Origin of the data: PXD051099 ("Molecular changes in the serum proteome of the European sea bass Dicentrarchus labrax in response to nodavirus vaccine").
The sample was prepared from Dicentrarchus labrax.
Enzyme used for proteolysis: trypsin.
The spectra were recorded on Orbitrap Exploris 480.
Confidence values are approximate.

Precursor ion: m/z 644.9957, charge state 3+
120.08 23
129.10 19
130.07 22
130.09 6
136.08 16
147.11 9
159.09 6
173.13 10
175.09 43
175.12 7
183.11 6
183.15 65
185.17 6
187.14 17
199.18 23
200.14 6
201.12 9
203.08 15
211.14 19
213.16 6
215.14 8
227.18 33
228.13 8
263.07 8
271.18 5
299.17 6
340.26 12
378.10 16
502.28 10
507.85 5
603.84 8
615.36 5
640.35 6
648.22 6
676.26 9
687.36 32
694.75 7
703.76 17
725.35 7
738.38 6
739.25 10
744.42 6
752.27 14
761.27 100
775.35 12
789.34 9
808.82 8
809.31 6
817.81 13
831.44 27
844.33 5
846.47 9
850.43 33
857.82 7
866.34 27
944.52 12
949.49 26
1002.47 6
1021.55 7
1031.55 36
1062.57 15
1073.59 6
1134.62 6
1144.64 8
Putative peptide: M[+15.9949]DDLAGGLISLSELHAFK (0.99)
Modifications: oxidation on M1; Share of listed intensity explained: 22%; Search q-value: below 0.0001; Species: Dicentrarchus labrax; Precursor neutral mass: 1931.965 Da
Annotated peaks:
* 120.08 = imm(F)
* 129.10 = y1-H2O+
* 130.09 = y1-NH3+
* 147.11 = y1+
* 183.11 = y3++
* 263.07 = b2+
* 378.10 = b3+
* 502.28 = y4+
* 615.36 = y5+
* 676.26 = b7+
* 725.35 = b8-CH4SO+
* 789.34 = b8+
* 831.44 = y7+
* 944.52 = y8+
* 1031.55 = y9+
* 1144.64 = y10+
Likely co-fragmented peptide: LLIVYPWTQR/2 at m/z 644.87, with y1+ 175.12, b2+ 227.18, b3+ 340.26, y5+ 687.36, y6+ 850.43, y7+ 949.49, y8+ 1062.57